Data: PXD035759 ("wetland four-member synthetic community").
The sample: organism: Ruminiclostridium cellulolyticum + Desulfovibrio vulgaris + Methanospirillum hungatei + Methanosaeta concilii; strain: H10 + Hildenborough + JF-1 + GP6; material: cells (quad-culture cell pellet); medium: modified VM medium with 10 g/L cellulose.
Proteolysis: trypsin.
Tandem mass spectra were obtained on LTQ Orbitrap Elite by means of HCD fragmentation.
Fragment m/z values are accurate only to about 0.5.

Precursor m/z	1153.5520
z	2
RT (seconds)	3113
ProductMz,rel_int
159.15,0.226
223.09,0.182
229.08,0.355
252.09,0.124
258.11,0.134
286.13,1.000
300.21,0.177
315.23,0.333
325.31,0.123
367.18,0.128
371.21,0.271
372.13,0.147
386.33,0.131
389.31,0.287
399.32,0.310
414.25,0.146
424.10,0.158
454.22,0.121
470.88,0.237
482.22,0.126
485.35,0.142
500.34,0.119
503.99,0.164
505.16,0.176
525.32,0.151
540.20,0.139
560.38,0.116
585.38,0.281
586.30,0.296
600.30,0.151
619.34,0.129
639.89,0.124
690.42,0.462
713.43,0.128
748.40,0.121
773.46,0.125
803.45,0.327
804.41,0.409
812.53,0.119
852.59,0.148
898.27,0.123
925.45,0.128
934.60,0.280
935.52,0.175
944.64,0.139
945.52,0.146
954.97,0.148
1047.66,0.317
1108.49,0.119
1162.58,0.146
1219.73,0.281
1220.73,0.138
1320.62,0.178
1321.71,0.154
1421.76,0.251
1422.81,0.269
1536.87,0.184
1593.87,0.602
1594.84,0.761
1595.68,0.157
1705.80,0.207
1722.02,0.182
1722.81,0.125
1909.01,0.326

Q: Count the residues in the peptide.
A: The peptide has 21 residues.

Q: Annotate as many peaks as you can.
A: 389.31 is y3 +LTR | 690.42 is y6 +GED | 803.45 is y7 +L | 934.60 is y8 +M | 1047.66 is y9 +L | 1162.58 is y10 +D | 1219.73 is y11 +G | 1320.62 is y12 +T | 1421.76 is y13 +T | 1536.87 is y14 +D | 1593.87 is y15 +G | 1722.02 is y16 +Q | 229.08 is b2 +DL | 286.13 is b3 +G | 399.32 is b4 +I | 585.38 is b5 +W | 713.43 is b6 +Q | 852.59 is y16-H2O²⁺ | 945.52 is y17-H2O²⁺ | 258.11 is a3 or y2-H2O | 159.15 is imm W | 935.52 is y8+i | 1220.73 is y11+i | 1321.71 is y12+i | 1422.81 is y13+i

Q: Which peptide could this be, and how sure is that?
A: DLGIWQGDTTGDLMLGEDLTR
Probability: 99%

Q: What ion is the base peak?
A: Peak m/z 286.13 -> b3: the first 3 residues (DLG), charge 1+.

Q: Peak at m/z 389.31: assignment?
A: m/z: 389.31 | Ion: y3 | Description: the last 3 residues (LTR), charge 1+

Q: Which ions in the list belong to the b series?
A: b2, b3, b4, b5 and b6.

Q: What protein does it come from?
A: SLH domain-containing protein (Ccel_3398, B8I1Q1, Ruminiclostridium cellulolyticum), residues 42 to 62.